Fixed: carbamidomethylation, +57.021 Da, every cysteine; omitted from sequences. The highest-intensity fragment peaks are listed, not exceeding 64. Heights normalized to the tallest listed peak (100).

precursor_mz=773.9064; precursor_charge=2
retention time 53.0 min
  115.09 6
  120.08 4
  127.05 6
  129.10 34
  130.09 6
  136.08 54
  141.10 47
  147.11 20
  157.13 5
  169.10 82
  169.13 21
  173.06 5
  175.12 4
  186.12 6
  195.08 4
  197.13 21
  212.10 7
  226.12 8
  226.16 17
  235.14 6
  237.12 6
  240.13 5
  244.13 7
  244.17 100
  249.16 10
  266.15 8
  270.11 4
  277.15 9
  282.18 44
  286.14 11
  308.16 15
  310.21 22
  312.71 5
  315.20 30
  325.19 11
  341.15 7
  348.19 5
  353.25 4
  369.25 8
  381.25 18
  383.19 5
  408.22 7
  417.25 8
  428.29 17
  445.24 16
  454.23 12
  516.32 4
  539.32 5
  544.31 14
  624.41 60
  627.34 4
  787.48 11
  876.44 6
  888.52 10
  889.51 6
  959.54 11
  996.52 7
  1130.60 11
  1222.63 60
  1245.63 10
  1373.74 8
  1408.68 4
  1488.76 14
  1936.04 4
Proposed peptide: NPLPEFNAVGVYAR (highly likely)
Mods: none; Calculated mass: 1545.7940 Da; Mass error: +2.8 ppm; Matched intensity: 16%; Bonds covered: 4 of 13; Measured neutral mass: 1545.798 Da; Order taken from the database: N1-P2, P4-E5, F6-A13
Peak labels:
| m/z | ion |
|---|---|
| 175.12 | y(1) |
| 996.52 | y(9) |
| 1222.63 | y(11) |
| 212.10 | b(2) |
| 325.19 | b(3) |
| 195.08 | b(2)-NH3 |
| 308.16 | b(3)-NH3 |
| 120.08 | Imm-F |
| 136.08 | Imm-Y |
Probable co-eluting peptide: GDLPALYVDKDGNATYPVLAPK (3+, m/z 773.08): y(1) 147.11, b(2) 173.06, y(2) 244.17, b(3) 286.14, y(3) 315.20, b(4) 383.19, y(4) 428.29, b(5) 454.23, y(6) 624.41, y(7) 787.48, y(8) 888.52, y(13) 1373.74, y(14) 1488.76

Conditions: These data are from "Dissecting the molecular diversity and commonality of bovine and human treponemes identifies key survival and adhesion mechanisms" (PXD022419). Recorded for this sample: organism: Treponema pedis; material: cell pellet. For digestion, trypsin was used. Data acquired on Q Exactive.